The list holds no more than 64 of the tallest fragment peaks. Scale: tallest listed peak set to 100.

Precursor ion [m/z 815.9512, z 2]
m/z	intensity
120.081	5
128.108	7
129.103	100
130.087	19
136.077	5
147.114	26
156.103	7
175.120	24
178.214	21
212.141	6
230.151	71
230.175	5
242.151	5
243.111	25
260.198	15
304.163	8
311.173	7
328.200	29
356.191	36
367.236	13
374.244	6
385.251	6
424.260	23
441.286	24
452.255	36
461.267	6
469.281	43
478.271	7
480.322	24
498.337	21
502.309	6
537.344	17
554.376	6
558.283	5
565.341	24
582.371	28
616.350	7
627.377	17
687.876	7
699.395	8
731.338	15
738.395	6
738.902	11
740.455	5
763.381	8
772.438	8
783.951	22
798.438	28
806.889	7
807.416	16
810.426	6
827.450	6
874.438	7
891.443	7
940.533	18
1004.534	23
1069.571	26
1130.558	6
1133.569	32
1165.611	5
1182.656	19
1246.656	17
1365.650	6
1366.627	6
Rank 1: [Acetyl]-ITKLELQM[Oxidation]NQNIK (0.85)
Mods: acetylation on the N-terminus and oxidation on M8
Calculated mass: 1629.8760 Da
Error: +7.3 ppm
Intensity explained: 49%
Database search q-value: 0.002
Precursor neutral mass: 1629.888 Da
Order not shown by the fragments: none
Annotated peaks: 129.103 (y1-H2O) | 356.191 (int QNI) | 1133.569 (y9) | 147.114 (y1) | 1069.571 (y9-CH4SO) | 480.322 (b4-H2O) | 1004.534 (y8) | 783.951 (parent-CH4SO²⁺) | 498.337 (b4) | 130.087 (y1-NH3) | 1182.656 (y10-CH4SO) | 940.533 (y8-CH4SO) | 627.377 (b5) | 1246.656 (y10) | 260.198 (y2) | 367.236 (b3-H2O) | 763.381 (y6) | 699.395 (y6-CH4SO) | 891.443 (y7) | 616.350 (y5) | 687.876 (y11²⁺) | 156.103 (b1) | 128.108 (a1) | 738.395 (y12²⁺) | 385.251 (b3) | 827.450 (y7-CH4SO) | 374.244 (y3) | 502.309 (y4) | 740.455 (b6) | 558.283 (y9-H2O²⁺)

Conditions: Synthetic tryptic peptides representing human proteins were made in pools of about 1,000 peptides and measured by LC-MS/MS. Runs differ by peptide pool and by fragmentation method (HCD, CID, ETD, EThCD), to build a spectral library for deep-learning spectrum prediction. Sample conditions: run type: standard; material: synthetic tryptic peptide pool. MS2 spectra: HCD, acquired on Orbitrap Fusion ETD. The sample consists of synthetic peptides.